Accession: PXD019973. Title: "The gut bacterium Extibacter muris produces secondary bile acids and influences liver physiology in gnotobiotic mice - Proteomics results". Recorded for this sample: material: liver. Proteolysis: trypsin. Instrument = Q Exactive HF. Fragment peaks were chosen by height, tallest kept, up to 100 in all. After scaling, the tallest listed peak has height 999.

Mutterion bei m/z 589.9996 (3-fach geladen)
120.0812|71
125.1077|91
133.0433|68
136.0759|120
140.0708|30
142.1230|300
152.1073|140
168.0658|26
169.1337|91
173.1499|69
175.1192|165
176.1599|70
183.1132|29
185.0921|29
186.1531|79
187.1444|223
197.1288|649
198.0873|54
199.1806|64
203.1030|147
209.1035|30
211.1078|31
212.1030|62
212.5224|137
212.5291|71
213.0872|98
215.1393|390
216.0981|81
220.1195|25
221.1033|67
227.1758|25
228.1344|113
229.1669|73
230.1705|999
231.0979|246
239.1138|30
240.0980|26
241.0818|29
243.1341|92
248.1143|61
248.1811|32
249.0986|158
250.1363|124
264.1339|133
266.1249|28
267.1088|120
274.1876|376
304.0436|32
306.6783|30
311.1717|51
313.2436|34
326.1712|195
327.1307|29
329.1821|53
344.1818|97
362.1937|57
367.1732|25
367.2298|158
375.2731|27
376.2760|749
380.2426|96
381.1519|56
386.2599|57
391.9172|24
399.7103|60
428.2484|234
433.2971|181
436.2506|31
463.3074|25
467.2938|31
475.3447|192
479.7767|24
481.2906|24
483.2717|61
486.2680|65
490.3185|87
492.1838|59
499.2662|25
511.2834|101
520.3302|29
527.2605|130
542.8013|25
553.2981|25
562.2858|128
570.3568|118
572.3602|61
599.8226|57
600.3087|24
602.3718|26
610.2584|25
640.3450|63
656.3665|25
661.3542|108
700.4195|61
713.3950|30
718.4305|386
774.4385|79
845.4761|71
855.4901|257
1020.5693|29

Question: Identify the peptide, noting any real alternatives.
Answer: LTEIINTQHENVK(tmt)
Reliability: confident
Next best: none found

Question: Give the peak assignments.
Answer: 187.1444 -> a2, 197.1288 -> b2-H2O, 215.1393 -> b2, 230.1705 -> whole tag, 311.1717 -> INT-H2O internal, 326.1712 -> b3-H2O, 329.1821 -> INT internal, 344.1818 -> b3, 367.1732 -> TQH internal, 376.2760 -> y1, 381.1519 -> HEN internal, 428.2484 -> y5++, 475.3447 -> y2, 483.2717 -> y6-H2O++, 542.8013 -> y7++, 572.3602 -> y3-NH3, 599.8226 -> y8++, 656.3665 -> y9++, 700.4195 -> y4-H2O, 718.4305 -> y4, 855.4901 -> y5

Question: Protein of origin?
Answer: Glycerol-3-phosphate dehydrogenase [NAD(+)], cytoplasmic (Gpd1, P13707), residues 50 to 62.

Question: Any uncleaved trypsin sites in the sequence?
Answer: Missed sites: 0.